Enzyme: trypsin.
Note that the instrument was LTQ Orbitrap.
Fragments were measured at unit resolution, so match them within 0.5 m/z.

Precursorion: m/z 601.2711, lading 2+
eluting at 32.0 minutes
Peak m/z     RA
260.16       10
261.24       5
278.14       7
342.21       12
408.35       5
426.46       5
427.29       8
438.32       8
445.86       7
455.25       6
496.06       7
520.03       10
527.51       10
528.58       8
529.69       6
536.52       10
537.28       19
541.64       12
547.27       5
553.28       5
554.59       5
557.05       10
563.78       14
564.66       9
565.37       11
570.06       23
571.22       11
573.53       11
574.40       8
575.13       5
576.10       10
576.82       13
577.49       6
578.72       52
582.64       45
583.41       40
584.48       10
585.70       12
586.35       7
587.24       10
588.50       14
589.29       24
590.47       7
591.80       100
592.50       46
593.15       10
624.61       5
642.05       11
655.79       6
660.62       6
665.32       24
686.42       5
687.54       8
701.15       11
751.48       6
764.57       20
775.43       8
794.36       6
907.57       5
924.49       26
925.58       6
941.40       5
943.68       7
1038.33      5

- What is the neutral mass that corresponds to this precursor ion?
  1200.528 Da, from (m/z − 1.00728) × 2.

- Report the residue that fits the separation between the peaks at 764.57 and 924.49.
  The step is 159.92; cysteine (C) with carbamidomethylation has residue mass 160.03 and matches it.

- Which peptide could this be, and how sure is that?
  YNC(cam)VQEFNK
Confidence: 0.99

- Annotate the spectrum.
  y3 (408.35) | y6 (764.57) | y7 (924.49) | y8^2+ (520.03) | b2 (278.14) | b3 (438.32) | b6 (794.36) | b7 (941.40) | b2-H2O (260.16) | y4 or b4 (537.28) | b5 or y5 (665.32) | prec-H2O^2+ (591.80) | y7 isotope (925.58)